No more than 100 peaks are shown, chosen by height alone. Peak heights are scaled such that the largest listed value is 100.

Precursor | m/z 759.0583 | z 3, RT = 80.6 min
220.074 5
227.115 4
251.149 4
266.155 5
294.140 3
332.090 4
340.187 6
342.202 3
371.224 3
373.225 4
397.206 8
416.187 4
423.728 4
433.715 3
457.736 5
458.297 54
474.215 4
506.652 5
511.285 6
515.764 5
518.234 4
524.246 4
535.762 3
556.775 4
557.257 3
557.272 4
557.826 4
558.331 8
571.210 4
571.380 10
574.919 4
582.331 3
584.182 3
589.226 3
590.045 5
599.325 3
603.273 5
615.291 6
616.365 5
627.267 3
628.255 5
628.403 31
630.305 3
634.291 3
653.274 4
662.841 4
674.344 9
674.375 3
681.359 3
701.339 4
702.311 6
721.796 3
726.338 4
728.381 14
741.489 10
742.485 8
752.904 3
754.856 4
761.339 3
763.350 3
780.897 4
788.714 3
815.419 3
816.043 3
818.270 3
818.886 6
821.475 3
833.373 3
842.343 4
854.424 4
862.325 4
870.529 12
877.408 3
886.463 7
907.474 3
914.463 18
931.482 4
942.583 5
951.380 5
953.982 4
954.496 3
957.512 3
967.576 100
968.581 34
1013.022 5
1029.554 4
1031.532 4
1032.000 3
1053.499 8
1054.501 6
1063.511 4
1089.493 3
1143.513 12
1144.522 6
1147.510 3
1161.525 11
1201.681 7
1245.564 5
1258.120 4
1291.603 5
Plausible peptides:
1. VILGSEEWC[Carbamidomethyl]SFPELGIPTIK (confidence 99%)
Chemical formula: C105H163N23O31S | Monoisotopic mass: 2274.1606 Da | Precursor mass error: -3.3 ppm | Explained intensity: 51% | Cleavages seen: 11 of 19 | Residues the ladder does not order: V1-I2, L3-E7, P17-K20
What each peak is: 967.576 -> y9, 458.297 -> y4, 968.581 -> y9 M+1, 628.403 -> y6, 914.463 -> b8, 728.381 -> b7, 870.529 -> y8, 1143.513 -> b10-H2O, 1161.525 -> b10, 741.489 -> y7, 571.380 -> y5, 397.206 -> PELG internal, 1201.681 -> y11, 886.463 -> a8, 340.187 -> PEL internal, 1144.522 -> b10-H2O M+1, 557.826 -> y10²⁺, 1032.000 -> y18²⁺, 681.359 -> y12²⁺

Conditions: Sample species: Flavobacterium johnsoniae. Cleavage enzyme: trypsin. Measurements were performed with timsTOF Pro as the instrument.